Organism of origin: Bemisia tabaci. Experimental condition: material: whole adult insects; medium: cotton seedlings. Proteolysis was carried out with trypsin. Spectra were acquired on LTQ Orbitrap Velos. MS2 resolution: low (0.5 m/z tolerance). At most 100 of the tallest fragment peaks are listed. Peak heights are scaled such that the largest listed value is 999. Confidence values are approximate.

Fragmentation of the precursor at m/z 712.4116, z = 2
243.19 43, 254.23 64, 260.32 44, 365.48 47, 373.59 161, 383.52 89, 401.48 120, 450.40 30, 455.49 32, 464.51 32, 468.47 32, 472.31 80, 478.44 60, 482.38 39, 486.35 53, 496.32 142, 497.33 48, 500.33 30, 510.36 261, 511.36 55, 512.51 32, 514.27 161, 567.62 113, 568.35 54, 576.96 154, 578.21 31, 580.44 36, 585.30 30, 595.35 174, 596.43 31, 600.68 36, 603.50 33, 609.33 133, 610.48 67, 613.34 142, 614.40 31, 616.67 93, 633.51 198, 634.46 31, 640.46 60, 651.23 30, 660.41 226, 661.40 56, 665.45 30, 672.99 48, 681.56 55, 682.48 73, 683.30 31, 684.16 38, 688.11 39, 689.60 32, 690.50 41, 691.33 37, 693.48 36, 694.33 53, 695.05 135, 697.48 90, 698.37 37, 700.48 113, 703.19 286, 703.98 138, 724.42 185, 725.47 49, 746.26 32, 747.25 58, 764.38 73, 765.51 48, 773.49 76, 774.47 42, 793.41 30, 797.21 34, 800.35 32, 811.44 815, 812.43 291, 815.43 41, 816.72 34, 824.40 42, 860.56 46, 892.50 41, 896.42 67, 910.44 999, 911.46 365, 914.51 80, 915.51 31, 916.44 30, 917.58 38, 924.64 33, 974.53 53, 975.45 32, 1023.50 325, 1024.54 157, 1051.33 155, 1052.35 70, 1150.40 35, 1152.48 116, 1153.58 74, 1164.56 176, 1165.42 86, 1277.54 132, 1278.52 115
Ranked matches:
  GTIEIVSDVHILK	99%
Formula: C64H110N16O20
Precursor mass error: +0.3 ppm
Matched intensity: 67%
Bonds covered: 11 of 12
Order not fixed by the main ion series: G1-T2
Ion assignments: 243.19 -> y(2)-NH3, 254.23 -> b(3)-H2O, 260.32 -> y(2), 496.32 -> b(5)-H2O, 497.33 -> b(5)-H2O isotope, 510.36 -> y(4), 511.36 -> y(4) isotope, 514.27 -> b(5), 576.96 -> y(10)++, 595.35 -> b(6)-H2O, 596.43 -> b(6)-H2O isotope, 609.33 -> y(5), 610.48 -> y(5) isotope, 613.34 -> b(6), 614.40 -> b(6) isotope, 633.51 -> y(11)++, 682.48 -> b(7)-H2O, 683.30 -> b(7)-H2O isotope, 700.48 -> b(7), 703.19 -> precursor-H2O++, 724.42 -> y(6), 725.47 -> y(6) isotope, 793.41 -> y(7)-H2O, 811.44 -> y(7), 812.43 -> y(7) isotope, 815.43 -> b(8), 892.50 -> y(8)-H2O, 896.42 -> b(9)-H2O, 910.44 -> y(8), 911.46 -> y(8) isotope, 914.51 -> b(9), 915.51 -> b(9) isotope, 1023.50 -> y(9), 1024.54 -> y(9) isotope, 1051.33 -> b(10), 1052.35 -> b(10) isotope, 1152.48 -> y(10), 1153.58 -> y(10) isotope, 1164.56 -> b(11), 1165.42 -> b(11) isotope, 1277.54 -> b(12), 1278.52 -> b(12) isotope